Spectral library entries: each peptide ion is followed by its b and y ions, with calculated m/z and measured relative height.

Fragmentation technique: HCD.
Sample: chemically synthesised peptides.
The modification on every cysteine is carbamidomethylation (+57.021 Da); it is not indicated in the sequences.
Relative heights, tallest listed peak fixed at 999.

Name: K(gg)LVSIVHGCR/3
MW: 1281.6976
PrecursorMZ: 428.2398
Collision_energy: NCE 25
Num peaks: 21
175.119 20 y1
265.119 360 y4++
314.653 110 y5++
335.150 20 y2
356.229 70 b2
371.195 70 y6++
392.171 400 y3
414.711 360 y7++
446.274 40 b7++
455.298 70 b3
464.245 999 y8++
520.787 350 y9++
529.230 549 y4
542.330 50 b4
628.298 180 y5
655.414 160 b5
741.382 40 y6
754.482 90 b6
828.414 120 y7
927.483 50 y8
1040.567 10 y9

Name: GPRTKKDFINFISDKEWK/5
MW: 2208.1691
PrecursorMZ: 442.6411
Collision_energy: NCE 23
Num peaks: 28
147.113 70 y1
261.821 20 b7+++
295.668 50 y4++
302.496 10 y7+++
311.183 20 b3
333.192 180 y2
334.714 20 b6++
348.538 120 b9+++
351.519 80 y8+++
353.182 40 y5++
386.552 100 b10+++
389.533 30 y9+++
392.227 40 b7++
396.698 999 y6++
435.575 80 b11+++
453.240 519 y7++
462.235 30 y3
465.761 190 b8++
522.303 260 b9++
526.774 440 y8++
540.325 10 b5
579.325 410 b10++
583.796 350 y9++
590.330 50 y4
652.859 380 b11++
705.357 30 y5
792.389 160 y6
905.473 30 y7

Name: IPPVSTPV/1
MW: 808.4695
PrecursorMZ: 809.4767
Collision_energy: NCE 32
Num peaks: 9
211.144 390 b2
215.139 210 y2
308.197 190 b3
316.187 60 y3
407.265 230 b4
494.297 80 b5
595.345 210 b6
599.340 100 y6
696.393 999 y7

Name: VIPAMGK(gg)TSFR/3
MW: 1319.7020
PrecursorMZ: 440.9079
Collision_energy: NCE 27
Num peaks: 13
175.119 20 y1
213.160 140 b2
322.187 20 y2
409.219 60 y3
470.737 60 y7++
506.256 40 y8++
510.267 120 y4
554.782 999 y9++
611.324 10 y10++
752.405 30 y5
809.426 200 y6
940.467 270 y7
1011.504 150 y8

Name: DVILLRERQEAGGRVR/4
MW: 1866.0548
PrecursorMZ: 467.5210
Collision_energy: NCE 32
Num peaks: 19
175.119 195 y1
215.103 304 b2
274.187 43 y2
308.188 521 y6++
328.187 109 b3
343.528 174 y9+++
372.709 43 y7++
386.543 65 y10+++
436.738 130 y8++
438.576 43 y11+++
441.271 109 b4
476.271 130 y12+++
498.303 87 b8++
513.966 478 y13+++
531.966 369 b14+++
551.660 999 y14+++
564.988 43 b15+++
584.683 43 y15+++
626.854 152 b10++

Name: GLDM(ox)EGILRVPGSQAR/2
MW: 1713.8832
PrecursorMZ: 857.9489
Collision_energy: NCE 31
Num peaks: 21
171.113 104 b2
175.119 458 y1
246.156 62 y2
286.140 166 b3
374.215 42 y3
433.175 42 b4
461.247 42 y4
492.291 42 y9++
518.268 42 y5
548.833 42 y10++
577.344 999 y11++
615.321 728 y6
619.239 42 b6
641.865 146 y12++
714.389 333 y7
715.383 728 y13++
772.896 42 y14++
845.407 21 b8
1001.508 83 b9
1100.577 83 b10
1540.779 42 b15

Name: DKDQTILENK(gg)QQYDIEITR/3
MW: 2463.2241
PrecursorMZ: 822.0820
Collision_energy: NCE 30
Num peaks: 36
175.119 130 y1
244.129 150 b2
276.167 200 y2
359.156 180 b3
389.251 230 y3
455.237 20 y7++
472.240 20 b8++
487.215 130 b4
518.293 420 y4
583.296 30 y9++
588.262 130 b5
631.377 440 y5
650.331 120 b10++
701.346 320 b6
704.365 170 y10++
714.360 70 b11++
746.404 669 y6
761.386 180 y11++
778.389 90 b12++
814.430 190 b7
825.908 140 y12++
859.921 20 b13++
882.450 220 y13++
909.468 999 y7
938.992 70 y14++
943.473 140 b8
989.516 50 y15++
1037.526 819 y8
1057.516 130 b9
1111.058 50 y17++
1165.585 410 y9
1299.654 50 b10
1407.723 40 y10
1427.713 20 b11
1521.766 30 y11
1650.808 20 y12